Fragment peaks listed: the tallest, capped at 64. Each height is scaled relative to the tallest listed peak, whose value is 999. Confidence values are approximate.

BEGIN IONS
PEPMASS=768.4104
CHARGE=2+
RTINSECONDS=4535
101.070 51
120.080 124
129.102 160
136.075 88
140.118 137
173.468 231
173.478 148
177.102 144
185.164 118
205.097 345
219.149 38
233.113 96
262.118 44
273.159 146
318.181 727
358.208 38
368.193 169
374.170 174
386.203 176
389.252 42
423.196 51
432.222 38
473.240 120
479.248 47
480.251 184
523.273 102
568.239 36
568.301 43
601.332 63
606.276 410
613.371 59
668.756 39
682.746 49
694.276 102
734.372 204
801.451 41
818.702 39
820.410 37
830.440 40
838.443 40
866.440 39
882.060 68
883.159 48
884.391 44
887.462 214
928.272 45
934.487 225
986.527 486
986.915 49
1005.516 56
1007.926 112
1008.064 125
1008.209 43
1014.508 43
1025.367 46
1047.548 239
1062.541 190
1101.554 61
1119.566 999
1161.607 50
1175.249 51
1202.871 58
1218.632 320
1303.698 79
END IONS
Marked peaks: 1119.566 y(11); 318.181 b(3); 606.276 y(5); 205.097 b(2); 1218.632 y(12); 934.487 y(8); 734.372 y(6); 1062.541 y(10); 374.170 PEF internal; 177.102 a(2); 120.080 imm F; 473.240 PEFV internal; 233.113 y(2); 1303.698 b(13); 1101.554 y(11)-H2O; 1005.516 y(9)
Top hit: GFLVGGASLKPEFVD (prob. 99%)
Mods: none
Elemental formula: C72H110N16O21
Backbone bonds with an ion: 9 of 14
From protein: Triosephosphate isomerase (TPI1, P60174)
Position in protein: 229-243
Taxon: Homo sapiens
Observed mass: 1534.806 Da
Stretches of unproven order: G1-F2, S8-L9, P11-F13, V14-D15

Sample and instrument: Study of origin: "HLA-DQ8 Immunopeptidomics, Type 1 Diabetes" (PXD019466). The origin of the sample is Homo sapiens. Cells lysed, HLA-DQ purified with anti-DQ antibody (SPV-L3), peptides eluted with acetic acid, RP-HPLC fractionated, concatenated fractions analysed by nanoLC on Orbitrap Fusion, data-dependent acquisition. Conditions of this sample: material: B lymphoblastoid cells (EBV-transformed), HLA-DQ8 immunopurified peptides; extract: anti-HLA-DQ immunoaffinity, acid elution. Which protease was used? None; the peptides were measured undigested. Data acquired on Orbitrap Fusion.